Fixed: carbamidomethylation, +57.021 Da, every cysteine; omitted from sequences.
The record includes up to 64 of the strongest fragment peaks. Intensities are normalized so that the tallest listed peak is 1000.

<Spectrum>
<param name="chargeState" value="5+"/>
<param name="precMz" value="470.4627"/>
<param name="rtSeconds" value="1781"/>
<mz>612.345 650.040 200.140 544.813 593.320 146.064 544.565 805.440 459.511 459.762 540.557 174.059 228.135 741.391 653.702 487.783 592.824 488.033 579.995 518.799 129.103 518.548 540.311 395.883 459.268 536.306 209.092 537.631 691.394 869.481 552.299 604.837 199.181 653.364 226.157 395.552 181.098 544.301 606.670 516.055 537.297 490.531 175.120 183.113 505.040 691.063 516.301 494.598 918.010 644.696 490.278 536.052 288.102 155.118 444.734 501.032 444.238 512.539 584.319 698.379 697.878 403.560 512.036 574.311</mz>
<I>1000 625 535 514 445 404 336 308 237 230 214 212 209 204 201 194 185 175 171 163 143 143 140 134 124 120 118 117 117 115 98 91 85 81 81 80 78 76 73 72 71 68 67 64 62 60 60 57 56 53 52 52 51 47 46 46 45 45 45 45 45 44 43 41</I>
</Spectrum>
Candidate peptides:
  [+42.0106]-MNILPKKSWHVRNKDNVAR (confidence 99%)
PTMs: acetylation on the N-terminus; Precursor error: +3.2 ppm; Protein: Leukocyte receptor cluster member 1 (LENG1, Q96BZ8); Protein positions: 1-19; Organism: Homo sapiens; Observed mass: 2347.277 Da; Order not shown by the fragments: V11-D15, N16-A18
Fragment assignments: 146.064 -> a1+, 174.059 -> b1+, 175.120 -> y1+, 200.140 -> internal NI-CO, 226.157 -> internal PK, 228.135 -> internal NI, 288.102 -> b2+, 403.560 -> y10+++, 459.268 -> y4+, 494.598 -> y12+++, 536.306 -> y9++, 537.297 -> y13+++, 537.631 -> y13+++ M+1, 579.995 -> y14+++, 593.320 -> b5-H2O+, 604.837 -> y10++, 612.345 -> y15+++, 650.040 -> y16+++, 697.878 -> y11++, 698.379 -> y11++ M+1, 741.391 -> y12++, 805.440 -> y13++, 869.481 -> y14++, 918.010 -> y15++

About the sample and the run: organism=Homo sapiens. The proteins were cleaved with trypsin. Peptide fragmentation: HCD.